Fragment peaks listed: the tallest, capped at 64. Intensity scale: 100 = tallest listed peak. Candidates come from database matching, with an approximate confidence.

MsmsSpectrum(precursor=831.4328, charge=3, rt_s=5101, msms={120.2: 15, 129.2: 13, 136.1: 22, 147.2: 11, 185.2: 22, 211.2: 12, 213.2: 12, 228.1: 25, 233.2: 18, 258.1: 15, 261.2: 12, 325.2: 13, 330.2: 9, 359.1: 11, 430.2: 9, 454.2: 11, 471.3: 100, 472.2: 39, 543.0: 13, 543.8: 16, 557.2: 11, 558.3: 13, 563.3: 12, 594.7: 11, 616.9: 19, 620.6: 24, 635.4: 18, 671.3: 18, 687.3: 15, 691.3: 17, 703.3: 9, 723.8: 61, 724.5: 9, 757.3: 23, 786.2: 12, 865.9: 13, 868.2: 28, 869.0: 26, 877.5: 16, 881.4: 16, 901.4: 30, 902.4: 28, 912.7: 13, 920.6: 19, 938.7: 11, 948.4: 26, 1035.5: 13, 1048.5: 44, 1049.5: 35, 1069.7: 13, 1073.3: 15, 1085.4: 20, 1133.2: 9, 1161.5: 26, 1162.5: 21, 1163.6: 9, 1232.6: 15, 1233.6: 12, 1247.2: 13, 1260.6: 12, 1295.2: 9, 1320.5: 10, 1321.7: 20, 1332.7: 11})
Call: INSGGKLPNFGFVIFDDAEPVQK (prob. 0.99)
Calculated monoisotopic mass: 2491.2747 Da
Precursor mass error: +0.7 ppm
Matched intensity: 46%
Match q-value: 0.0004
Observed mass: 2491.277 Da
Order not fixed by the main ion series: I1-N2, S3-K6, L7-N9, F10-G11, A18-E19, P20-Q22
Annotated peaks: 147.2 is y1, 228.1 is b2, 258.1 is y2-17, 454.2 is y4-17, 471.3 is y4, 472.2 is y4 13C, 557.2 is b6, 616.9 is b12^2, 671.3 is y6, 723.8 is y13-18^2, 881.4 is b9, 901.4 is y8, 1048.5 is y9, 1049.5 is y9 13C, 1085.4 is b11, 1133.2 is y21^2, 1161.5 is y10, 1162.5 is y10 13C, 1232.6 is b12, 1233.6 is b12 13C, 1260.6 is y11

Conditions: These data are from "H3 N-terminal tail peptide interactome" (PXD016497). Sample: Xenopus laevis. Streptavidin beads carrying biotinylated H3.3 tail peptides incubated with interphase or mitotic egg extracts, washed, on-bead trypsin/LysC digestion, C18 StageTip desalting; RSLCnano nanoLC coupled to an Orbitrap Fusion Tribrid; Sequest HF search (Proteome Discoverer). Sample conditions: material: egg extract; extract: biotinylated H3.3 N-terminal tail peptide pull-down, streptavidin beads. Protease used: trypsin. The technique used to fragment the peptides was HCD. Fragment masses are of low resolution, good to about 0.5 m/z.